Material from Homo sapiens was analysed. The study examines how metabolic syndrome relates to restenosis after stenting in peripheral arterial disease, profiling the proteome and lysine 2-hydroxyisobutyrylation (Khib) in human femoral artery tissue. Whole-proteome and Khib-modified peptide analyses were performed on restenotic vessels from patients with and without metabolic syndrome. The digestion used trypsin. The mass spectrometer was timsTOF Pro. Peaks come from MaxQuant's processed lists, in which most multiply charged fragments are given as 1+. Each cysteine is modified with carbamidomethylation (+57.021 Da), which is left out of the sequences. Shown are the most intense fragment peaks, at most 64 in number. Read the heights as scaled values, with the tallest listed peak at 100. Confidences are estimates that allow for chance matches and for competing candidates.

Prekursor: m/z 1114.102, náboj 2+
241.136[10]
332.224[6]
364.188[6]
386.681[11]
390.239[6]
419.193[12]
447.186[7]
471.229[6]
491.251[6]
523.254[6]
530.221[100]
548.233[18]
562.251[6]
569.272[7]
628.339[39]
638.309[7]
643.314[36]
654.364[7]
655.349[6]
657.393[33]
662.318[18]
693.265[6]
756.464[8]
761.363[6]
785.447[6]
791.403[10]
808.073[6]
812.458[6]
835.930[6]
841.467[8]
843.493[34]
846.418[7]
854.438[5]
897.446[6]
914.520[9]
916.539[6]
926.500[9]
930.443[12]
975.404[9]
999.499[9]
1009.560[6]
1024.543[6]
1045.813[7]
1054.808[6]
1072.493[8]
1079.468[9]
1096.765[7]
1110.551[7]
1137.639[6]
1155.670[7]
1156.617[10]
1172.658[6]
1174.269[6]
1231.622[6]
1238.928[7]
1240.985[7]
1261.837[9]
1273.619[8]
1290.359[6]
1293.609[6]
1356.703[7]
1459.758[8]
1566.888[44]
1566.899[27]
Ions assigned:
y6: 657.393
y7 +V: 756.464
y8 +S: 843.493
y9 +A: 914.520
y11 +QL: 1155.670
y15: 1566.888
b4: 447.186
b5 +T: 548.233
b5-H2O: 530.221
b6-H2O: 643.314
b8-NH3: 854.438
a4: 419.193
Best candidate: (pyro)-QSTFTLPLSNQLASVNPSLVK (0.90)
Mods: cyclisation to pyroglutamate on the N-terminus
Theoretical neutral mass: 2226.1896 Da
Explained intensity: 42%
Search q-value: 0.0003
Protein match: Latent-transforming growth factor beta-binding protein 2 (LTBP2, Q14767)
Residues: 455-475
Organism: Homo sapiens
Stretches of unproven order: Q1-F4, P7-N10, Q11-L12, N16-K21